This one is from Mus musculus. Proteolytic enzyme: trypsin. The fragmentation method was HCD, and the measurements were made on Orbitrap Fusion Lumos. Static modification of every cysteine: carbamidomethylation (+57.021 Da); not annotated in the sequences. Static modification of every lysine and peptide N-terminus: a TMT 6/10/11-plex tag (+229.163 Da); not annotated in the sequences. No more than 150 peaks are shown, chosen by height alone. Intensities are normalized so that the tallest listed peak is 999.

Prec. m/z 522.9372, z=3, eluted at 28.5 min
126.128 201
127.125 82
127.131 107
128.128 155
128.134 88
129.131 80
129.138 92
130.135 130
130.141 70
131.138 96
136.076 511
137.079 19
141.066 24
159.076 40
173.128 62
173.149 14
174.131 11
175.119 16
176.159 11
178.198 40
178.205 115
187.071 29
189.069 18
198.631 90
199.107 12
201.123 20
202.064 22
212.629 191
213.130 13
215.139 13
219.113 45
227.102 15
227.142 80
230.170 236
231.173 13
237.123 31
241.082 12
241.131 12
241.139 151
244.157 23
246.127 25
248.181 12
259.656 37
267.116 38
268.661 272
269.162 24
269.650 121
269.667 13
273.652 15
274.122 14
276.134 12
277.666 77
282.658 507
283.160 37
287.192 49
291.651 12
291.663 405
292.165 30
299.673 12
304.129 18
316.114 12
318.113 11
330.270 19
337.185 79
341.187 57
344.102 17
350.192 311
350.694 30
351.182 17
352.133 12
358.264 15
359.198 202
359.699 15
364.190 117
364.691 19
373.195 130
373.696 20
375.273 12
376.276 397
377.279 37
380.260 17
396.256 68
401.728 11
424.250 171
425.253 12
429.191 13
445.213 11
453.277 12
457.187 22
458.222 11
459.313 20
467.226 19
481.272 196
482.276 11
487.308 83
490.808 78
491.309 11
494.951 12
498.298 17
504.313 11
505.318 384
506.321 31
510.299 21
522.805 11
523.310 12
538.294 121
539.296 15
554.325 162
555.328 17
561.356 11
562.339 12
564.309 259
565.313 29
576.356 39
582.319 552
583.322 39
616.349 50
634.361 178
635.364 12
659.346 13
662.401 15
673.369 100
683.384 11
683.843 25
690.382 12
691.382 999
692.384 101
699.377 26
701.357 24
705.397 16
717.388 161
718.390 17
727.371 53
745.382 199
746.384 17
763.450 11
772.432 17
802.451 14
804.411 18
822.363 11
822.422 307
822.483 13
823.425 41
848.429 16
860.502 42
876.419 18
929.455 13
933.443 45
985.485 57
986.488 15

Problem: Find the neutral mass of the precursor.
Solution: Evaluating 3 × (m/z − 1.00728) gives 1565.790 Da.

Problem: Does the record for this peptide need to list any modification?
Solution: The answer is no.

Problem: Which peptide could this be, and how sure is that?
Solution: GHGTYMGEEK
ID confidence: 0.99

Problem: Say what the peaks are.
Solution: y1 376.276 | y2 505.318 | y3 634.361 | y4 691.382 | y5 822.422 | y6 985.485 | b1 287.192 | b2 424.250 | b2++ 212.629 | b3 481.272 | b3++ 241.139 | b4 582.319 | b4++ 291.663 | b5 745.382 | b5++ 373.195 | b6 876.419 | b7 933.443 | b7++ 467.226 | y1-H2O 358.264 | y2-H2O 487.308 | y2-H2O++ 244.157 | y3-H2O 616.349 | y4-H2O 673.369 | y5-H2O 804.411 | b4-H2O 564.309 | b4-H2O++ 282.658 | b5-H2O 727.371 | b5-H2O++ 364.190 | b7-H2O++ 458.222 | a2 396.256 | a3 453.277 | a4 554.325 | a5 717.388 | a6 848.429 | internal GT-H2O 141.066 | internal GT 159.076 | internal GE 187.071 | internal MG 189.069 | internal GEE 316.114 | internal MGE 318.113 | internal YMG 352.133 | Imm-Y 136.076 | intact tag 230.170 | reporter 126.128 | reporter 127.125 | reporter 127.131 | reporter 128.128 | reporter 128.134 | reporter 129.131 | reporter 129.138 | reporter 130.135 | reporter 130.141 | reporter 131.138 | Imm-Y iso1 137.079 | b2++ iso1 213.130 | intact tag iso1 231.173 | b4-H2O++ iso1 283.160 | b4++ iso1 292.165 | b5-H2O++ iso1 364.691 | b5++ iso1 373.696 | y1 iso1 377.279 | b2 iso1 425.253 | b3 iso1 482.276 | y2 iso1 506.321 | a4 iso1 555.328 | b4-H2O iso1 565.313 | b4 iso1 583.322 | y3 iso1 635.364 | y4 iso1 692.384 | a5 iso1 718.390 | b5 iso1 746.384 | y5 iso1 823.425 | y6 iso1 986.488

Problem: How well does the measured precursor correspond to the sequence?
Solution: Calculated m/z: 522.9377; error: -1.0 ppm.

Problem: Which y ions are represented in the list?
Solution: y1, y2, y3, y4, y5 and y6.

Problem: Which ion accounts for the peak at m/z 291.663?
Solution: Peak at m/z 291.663, assigned b4++: the first 4 residues (GHGT), charge 2+.

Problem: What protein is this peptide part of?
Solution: Exosome complex component RRP4 (Exosc2, Q8VBV3), residues 42 to 51.